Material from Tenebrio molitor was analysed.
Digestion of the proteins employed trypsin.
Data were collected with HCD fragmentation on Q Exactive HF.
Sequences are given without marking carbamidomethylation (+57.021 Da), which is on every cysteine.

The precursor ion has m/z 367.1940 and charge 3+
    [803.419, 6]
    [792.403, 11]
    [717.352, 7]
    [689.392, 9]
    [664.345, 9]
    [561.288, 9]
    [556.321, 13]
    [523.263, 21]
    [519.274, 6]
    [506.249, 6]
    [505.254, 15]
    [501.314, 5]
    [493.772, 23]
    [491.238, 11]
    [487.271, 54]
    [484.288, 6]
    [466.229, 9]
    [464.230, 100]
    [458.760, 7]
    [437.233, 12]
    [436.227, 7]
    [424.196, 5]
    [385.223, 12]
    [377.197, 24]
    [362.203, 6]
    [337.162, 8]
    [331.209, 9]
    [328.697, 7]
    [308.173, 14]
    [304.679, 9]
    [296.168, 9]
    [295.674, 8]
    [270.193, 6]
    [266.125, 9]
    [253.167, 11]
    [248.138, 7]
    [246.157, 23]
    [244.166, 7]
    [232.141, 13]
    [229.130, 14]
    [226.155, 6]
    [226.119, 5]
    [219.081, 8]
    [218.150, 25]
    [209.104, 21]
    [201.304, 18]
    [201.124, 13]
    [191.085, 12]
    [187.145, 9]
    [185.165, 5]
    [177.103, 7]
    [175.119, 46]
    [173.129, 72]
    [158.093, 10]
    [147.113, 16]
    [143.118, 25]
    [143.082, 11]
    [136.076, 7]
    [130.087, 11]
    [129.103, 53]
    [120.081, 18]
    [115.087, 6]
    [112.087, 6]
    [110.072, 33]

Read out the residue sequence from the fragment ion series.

With a charge of 3+, the precursor at m/z 367.1940 amounts to 1098.560 Da as a neutral molecule.

y series, C-terminal end first, starting from the mass of water plus a proton (19.018):
y1 175.119: +156.101 = R
y2 246.157: +71.038 = A
y3 377.197: +131.040 = M
y4 464.230: +87.033 = S
y6 664.345: +200.115 = tentatively L/I + S, or T + V, order unknown
y7 792.403: +128.058 = Q
MH+ minus the last y ion: 307.16 = an open gap

b ions: N-terminus first, starting mass one proton (1.007):
b? 308.173: +307.166 = an open gap
b? 436.227: +128.054 = Q
b? 523.263: +87.036 = S

Between the cleavages of b 523.263 and y 464.230, by the precursor mass: 113.08 = L/I

Putting the steps together: [307.166]QSLSMAR. This is not a full sequence. Read L as L or I.

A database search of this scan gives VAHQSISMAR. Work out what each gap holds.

The gap of 307.166 is VAH, calculated 307.164.
Calculated mass 1098.560 Da; observed 1098.560 Da.

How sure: almost certain, 99%
Ions assigned: 110.072 immonium H, 112.087 immonium R-NH3, 143.118 a2, 158.093 y1-NH3, 175.119 y1, 229.130 y2-NH3, 246.157 y2, 308.173 b3, 337.162 AHQ internal, 377.197 y3, 424.196 AHQS internal, 436.227 b4, 464.230 y4, 505.254 b5-H2O, 523.263 b5, 664.345 y6, 792.403 y7